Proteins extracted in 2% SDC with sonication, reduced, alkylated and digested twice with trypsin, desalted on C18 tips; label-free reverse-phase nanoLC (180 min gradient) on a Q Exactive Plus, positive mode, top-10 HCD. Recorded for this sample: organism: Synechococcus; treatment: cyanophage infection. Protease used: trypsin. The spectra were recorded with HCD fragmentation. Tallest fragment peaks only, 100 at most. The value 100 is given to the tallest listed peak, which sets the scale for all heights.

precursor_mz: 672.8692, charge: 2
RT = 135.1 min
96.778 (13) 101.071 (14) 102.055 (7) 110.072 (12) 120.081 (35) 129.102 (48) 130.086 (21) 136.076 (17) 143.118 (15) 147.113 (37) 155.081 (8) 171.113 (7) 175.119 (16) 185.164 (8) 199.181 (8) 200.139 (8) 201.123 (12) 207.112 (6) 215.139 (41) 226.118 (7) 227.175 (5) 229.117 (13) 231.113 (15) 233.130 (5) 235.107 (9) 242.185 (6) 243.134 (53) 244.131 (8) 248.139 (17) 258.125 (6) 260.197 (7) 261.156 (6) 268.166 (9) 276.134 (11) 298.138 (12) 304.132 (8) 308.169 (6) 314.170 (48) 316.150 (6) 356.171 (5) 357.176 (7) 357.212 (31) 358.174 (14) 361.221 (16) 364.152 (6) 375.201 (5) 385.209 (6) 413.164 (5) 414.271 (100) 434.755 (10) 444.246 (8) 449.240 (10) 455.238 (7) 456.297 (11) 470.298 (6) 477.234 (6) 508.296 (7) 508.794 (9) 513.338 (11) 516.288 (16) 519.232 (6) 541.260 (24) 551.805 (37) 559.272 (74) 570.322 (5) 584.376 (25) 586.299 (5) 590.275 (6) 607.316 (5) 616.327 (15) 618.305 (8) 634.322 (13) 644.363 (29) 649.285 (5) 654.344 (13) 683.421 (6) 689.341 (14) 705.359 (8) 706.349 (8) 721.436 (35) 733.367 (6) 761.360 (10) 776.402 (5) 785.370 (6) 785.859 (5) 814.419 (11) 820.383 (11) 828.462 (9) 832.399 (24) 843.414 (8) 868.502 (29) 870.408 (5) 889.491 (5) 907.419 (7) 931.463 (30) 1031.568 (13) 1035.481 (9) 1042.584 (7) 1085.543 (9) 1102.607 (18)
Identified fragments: y1 = 147.113, y2 = 260.197, y4 = 414.271, y5 = 513.338, y6 = 584.376, y7 = 721.436, y7 2+ = 361.221, y8 = 868.502, y8 2+ = 434.755, y9 = 1031.568, y9 2+ = 516.288, y10 = 1102.607, y10 2+ = 551.805, y11 2+ = 616.327, b2 = 243.134, b3 = 314.170, b4 = 477.234, b6 = 761.360, b7 = 832.399, b8 = 931.463, b10 = 1085.543, y1-H2O = 129.102, y1-NH3 = 130.086, y2-H2O = 242.185, y11-H2O 2+ = 607.316, a2 = 215.139, a4 = 449.240, a6 = 733.367, int. AV-CO = 143.118, int. PG = 155.081, int. AV = 171.113, int. AY-CO = 207.112, int. AY = 235.107, int. AVP = 268.166, int. HAV = 308.169, int. FHA = 356.171, int. EAY = 364.152, int. FHAV = 455.238, int. AYFH = 519.232, imm(E) = 102.055, imm(H) = 110.072, imm(F) = 120.081, imm(Y) = 136.076
Possible peptides: {"LEAYFHAVPGIK": 0.70, "LEAYFHAVPGLK": 0.30}
The I/L forms fit the peaks equally well.
Precursor neutral mass: 1343.724 Da